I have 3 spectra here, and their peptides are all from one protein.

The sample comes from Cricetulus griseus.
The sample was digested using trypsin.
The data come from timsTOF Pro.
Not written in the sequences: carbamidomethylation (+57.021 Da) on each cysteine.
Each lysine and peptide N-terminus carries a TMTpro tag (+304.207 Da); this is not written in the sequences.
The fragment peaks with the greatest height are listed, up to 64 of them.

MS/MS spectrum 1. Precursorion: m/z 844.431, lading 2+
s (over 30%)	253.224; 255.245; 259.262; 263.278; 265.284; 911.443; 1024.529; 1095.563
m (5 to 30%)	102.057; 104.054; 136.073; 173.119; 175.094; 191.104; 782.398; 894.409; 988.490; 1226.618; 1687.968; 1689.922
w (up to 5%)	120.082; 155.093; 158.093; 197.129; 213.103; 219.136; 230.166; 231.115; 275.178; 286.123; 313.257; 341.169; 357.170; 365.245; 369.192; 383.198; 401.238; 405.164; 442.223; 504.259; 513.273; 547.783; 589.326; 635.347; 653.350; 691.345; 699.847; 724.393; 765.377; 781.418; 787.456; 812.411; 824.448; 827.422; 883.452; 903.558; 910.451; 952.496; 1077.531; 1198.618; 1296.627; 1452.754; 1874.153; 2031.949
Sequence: FSNEEIAMATVTA - 99%
Peak assignments:
104.054  immonium M
120.082  immonium F
191.104  y2
635.347  b3-H2O
653.350  b3
765.377  b4-NH3
782.398  b4
883.452  a5
894.409  b5-NH3
911.443  b5
1024.529  b6
1095.563  b7
1226.618  b8

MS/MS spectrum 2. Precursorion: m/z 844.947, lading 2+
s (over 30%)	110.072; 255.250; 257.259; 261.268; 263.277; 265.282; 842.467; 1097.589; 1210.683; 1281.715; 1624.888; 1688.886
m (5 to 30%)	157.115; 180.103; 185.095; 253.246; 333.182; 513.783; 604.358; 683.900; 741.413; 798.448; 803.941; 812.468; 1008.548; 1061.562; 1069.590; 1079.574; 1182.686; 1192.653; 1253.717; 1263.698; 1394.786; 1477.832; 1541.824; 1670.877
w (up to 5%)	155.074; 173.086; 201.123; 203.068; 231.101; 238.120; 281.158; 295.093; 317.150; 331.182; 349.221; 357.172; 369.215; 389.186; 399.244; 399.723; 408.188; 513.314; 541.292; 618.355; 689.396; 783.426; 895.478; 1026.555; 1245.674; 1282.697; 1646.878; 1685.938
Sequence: IGEHTPSALAIM(+15.99)E - 99%
Peak assignments:
110.072  immonium H
295.093  y2
369.215  PSAL internal
408.188  y3
513.783  b7²⁺
604.358  b3
741.413  b4
783.426  y8-CH4SO
842.467  b5
1008.548  b7-H2O
1026.555  b7
1069.590  a8
1079.574  b8-H2O
1097.589  b8
1192.653  b9-H2O
1210.683  b9
1253.717  a10
1263.698  b10-H2O
1281.715  b10
1394.786  b11
1477.832  b12-CH4SO
1541.824  b12
1688.886  prec

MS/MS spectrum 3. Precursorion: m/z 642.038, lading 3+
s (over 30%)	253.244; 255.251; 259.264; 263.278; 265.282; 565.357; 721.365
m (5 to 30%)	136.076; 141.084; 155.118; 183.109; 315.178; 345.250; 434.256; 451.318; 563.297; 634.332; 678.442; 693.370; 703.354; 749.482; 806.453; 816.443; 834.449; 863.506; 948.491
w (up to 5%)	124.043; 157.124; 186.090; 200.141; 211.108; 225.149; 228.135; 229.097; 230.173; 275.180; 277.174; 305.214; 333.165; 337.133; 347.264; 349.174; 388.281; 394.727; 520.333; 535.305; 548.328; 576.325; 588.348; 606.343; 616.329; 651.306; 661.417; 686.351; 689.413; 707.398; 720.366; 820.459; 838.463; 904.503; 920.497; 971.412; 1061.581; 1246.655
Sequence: EEASINLNAINK - 99%
Peak assignments:
305.214  tag ion
434.256  b1
451.318  y1
535.305  a2
548.328  y2-NH3
563.297  b2
565.357  y2
606.343  a3
616.329  b3-H2O
634.332  b3
661.417  y3-NH3
678.442  y3
693.370  a4
703.354  b4-H2O
721.365  b4
749.482  y4
806.453  a5
816.443  b5-H2O
834.449  b5
920.497  a6
948.491  b6
1061.581  b7
1246.655  b9

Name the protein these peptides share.
Fructose-bisphosphate aldolase (Aldoa, A0A061IB69).

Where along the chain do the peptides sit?
IGEHTPSALAIME (208-220), FSNEEIAMATVTA (298-310), EEASINLNAINK (332-343).

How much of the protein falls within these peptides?
9% (38 of 418 residues).